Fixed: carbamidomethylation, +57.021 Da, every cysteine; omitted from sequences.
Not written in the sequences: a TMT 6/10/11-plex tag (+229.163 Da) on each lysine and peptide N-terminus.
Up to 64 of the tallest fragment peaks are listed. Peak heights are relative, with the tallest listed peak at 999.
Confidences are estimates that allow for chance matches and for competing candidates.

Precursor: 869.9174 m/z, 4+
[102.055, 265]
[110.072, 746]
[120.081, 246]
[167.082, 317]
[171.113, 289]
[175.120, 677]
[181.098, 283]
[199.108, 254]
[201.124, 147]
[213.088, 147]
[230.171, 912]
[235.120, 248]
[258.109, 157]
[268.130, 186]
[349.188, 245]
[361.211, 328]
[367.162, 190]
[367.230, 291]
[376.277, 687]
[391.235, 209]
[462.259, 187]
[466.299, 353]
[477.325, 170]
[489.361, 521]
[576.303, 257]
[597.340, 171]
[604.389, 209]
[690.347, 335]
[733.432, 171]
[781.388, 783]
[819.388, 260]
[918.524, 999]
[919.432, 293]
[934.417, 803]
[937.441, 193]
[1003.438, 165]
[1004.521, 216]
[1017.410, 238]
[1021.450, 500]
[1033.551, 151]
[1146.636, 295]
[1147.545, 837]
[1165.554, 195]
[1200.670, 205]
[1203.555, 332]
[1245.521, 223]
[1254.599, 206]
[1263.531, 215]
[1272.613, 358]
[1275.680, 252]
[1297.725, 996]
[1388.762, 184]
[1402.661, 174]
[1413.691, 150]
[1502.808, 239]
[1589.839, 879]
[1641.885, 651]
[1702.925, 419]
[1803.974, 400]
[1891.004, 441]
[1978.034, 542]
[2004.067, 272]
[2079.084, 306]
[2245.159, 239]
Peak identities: y1 at 175.12, y6 at 918.52, y7 at 1033.55, y8 at 1146.64, y9 at 1275.68, y10 at 1388.76, y11 at 1502.81, y12 at 1589.84, y13 at 1702.93, y14 at 1803.97, y15 at 1891.00, y16 at 1978.03, y17 at 2079.08, b1 at 361.21, b2 at 462.26, b3 at 576.30, b4 at 690.35, b5 at 819.39, b6 at 934.42, b7 at 1021.45, y19-H3PO4 at 2245.16, b7-H2O at 1003.44, b9-H3PO4 at 1203.56, int PT-CO at 171.11, int PT-H2O at 181.10, int PT at 199.11, int SL at 201.12, int DAA at 258.11, immonium E at 102.06, intact tag at 230.17
Call: MTNNEDSLS(ph)PTSSTLSNLELDAAEKDR [probable]
Modifications: phosphorylation on S9 | Molecular formula: C134[13C]8H237N36[15N]2O58PS | Intensity explained: 50% | Cleavages seen: 20 of 26 | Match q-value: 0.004 | From protein: Myocardin-related transcription factor B (MRTFB, Q9ULH7) | Position in protein: 535-561 | Taxon: Homo sapiens | Order not fixed by the main ion series: L8-P10, A22-D26

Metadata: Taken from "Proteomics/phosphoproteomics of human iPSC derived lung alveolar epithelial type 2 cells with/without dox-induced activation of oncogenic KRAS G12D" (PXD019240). The sample under study is from Homo sapiens. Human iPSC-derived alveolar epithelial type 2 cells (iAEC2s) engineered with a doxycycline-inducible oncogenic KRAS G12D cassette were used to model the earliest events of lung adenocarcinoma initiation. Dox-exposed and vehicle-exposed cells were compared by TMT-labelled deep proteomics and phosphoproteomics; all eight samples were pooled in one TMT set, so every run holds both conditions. Experimental condition: strain: iPSC line with NKX2-1 GFP and SFTPC tdTomato reporters; material: iPSC-derived alveolar epithelial type 2 cells; genotype: doxycycline-inducible KRAS G12D in AAVS1; extract: phosphopeptide enrichment; tmt mix: doxycycline vs vehicle. Digest: trypsin. The instrument in this experiment was Q Exactive HF-X. The software merged each recognised isotope cluster into one peak at charge 1.